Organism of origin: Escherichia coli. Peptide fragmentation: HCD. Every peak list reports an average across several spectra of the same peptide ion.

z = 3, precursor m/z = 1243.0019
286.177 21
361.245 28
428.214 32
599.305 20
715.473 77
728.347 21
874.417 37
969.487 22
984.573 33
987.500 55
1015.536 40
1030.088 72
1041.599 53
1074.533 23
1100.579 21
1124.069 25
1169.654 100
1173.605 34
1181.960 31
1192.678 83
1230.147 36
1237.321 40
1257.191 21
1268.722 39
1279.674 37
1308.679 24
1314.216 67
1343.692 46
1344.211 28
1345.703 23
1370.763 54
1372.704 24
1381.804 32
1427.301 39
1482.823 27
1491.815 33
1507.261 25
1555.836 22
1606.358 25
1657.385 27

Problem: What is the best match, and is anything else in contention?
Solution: AITETTEQLINEPLDHRGEVVLVGAGPGDAGLLTLK (99%)

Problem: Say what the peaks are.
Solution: 286.177 -> b3, 361.245 -> y3, 599.305 -> b6-H2O, 715.473 -> y7, 728.347 -> b7-H2O, 874.417 -> b8, 969.487 -> b9-H2O, 984.573 -> y10, 987.500 -> b9, 1030.088 -> y21^2, 1041.599 -> y11, 1074.533 -> b19^2, 1100.579 -> b10, 1124.069 -> b20^2, 1169.654 -> y13, 1173.605 -> b21^2, 1192.678 -> y24^2, 1230.147 -> b22^2, 1237.321 -> precursor-NH3^3, 1257.191 -> y25^2, 1268.722 -> y14, 1279.674 -> b23^2, 1314.216 -> y26^2, 1370.763 -> y27^2, 1381.804 -> y15, 1427.301 -> y28^2, 1482.823 -> y29-NH3^2, 1555.836 -> y30^2, 1606.358 -> y31^2

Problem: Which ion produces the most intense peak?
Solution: m/z 1169.654 is labelled y13, which refers to the last 13 residues (GAGPGDAGLLTLK), charge 1+.

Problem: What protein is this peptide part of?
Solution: Siroheme synthase (cysG, P0AEA8), residues 199 to 234.

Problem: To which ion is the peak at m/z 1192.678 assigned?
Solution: The ion observed at m/z 1192.678 is y24^2. It represents the last 24 residues (PLDHRGEVVLVGAGPGDAGLLTLK), charge 2+.